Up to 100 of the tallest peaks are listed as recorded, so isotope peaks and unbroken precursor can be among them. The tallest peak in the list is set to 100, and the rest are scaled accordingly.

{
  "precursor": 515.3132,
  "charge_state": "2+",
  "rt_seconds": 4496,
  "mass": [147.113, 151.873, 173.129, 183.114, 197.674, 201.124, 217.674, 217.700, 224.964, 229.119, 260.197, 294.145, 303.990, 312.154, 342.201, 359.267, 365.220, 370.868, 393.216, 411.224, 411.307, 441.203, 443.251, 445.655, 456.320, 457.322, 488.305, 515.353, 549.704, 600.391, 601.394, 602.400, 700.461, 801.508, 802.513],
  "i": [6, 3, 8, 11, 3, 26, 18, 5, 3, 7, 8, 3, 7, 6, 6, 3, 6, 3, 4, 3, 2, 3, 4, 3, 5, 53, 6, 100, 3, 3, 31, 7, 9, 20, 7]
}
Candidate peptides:
1. EVTVLEVIK | 0.99
Mods: none | Formula: C47H84N10O15 | Intensity explained: 38% | Backbone bonds with an ion: 7 of 8 | From protein: Major vault protein (mvp, Q6P3L0) | Residues: 160-168 | Neutral mass: 1028.612 Da | Residues whose order the peaks leave open: E1-V2
Fragment annotation:
m/z 147.113: y1
m/z 260.197: y2
m/z 359.267: y3
m/z 488.305: y4
m/z 601.394: y5
m/z 700.461: y6
m/z 801.508: y7
m/z 229.119: b2
m/z 312.154: b3-H2O
m/z 411.224: b4-H2O
m/z 201.124: a2
m/z 342.201: VLE internal
m/z 443.251: TVLE internal
m/z 602.400: y5 13C
m/z 802.513: y7 13C

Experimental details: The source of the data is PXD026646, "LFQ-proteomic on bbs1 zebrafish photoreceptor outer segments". The sample comes from Danio rerio. The sample: material: photoreceptor outer segments (retina); genotype: bbs1 knockout; time: adult, 5 months; extract: sucrose gradient enriched outer segments. Digestion protease: trypsin. Instrument and fragmentation method: Q Exactive HF, HCD.